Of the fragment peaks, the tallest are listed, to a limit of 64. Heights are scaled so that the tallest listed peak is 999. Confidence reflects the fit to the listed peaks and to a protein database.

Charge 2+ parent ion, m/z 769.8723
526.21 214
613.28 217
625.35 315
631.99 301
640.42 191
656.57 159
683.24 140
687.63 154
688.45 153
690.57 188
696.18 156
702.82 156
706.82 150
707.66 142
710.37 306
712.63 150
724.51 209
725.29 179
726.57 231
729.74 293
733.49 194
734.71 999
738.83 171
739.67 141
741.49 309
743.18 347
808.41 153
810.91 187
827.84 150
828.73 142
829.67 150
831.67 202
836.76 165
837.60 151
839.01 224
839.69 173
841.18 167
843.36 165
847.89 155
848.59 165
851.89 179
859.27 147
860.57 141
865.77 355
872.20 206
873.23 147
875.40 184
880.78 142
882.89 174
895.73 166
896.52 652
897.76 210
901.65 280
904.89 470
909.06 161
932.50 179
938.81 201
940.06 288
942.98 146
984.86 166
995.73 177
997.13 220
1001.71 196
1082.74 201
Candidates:
- [Formyl]-SLDISVWDYDIGK (very low, 20%)
- S[Formyl]LDISVWDYDIGK (very low, 5%)
- something else (medium, 75%)
Same sequence; the site is what is uncertain.
Ion assignments for the leading candidate: y(7) 896.52, b(6)-H2O 625.35, y(6) 710.37, y(9) 1082.74, y(8) 995.73

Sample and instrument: Species in the dataset: Mus musculus and Rattus norvegicus. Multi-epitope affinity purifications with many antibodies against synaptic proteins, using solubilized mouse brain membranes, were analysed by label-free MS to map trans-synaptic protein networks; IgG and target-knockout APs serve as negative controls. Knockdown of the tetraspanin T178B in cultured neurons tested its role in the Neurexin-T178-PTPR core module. The sample: material: brain membrane fraction; treatment: affinity purification with anti-RTN4R; method: Orbitrap Elite, CID top10. The digestion used trypsin. Fragment m/z values are accurate only to about 0.5.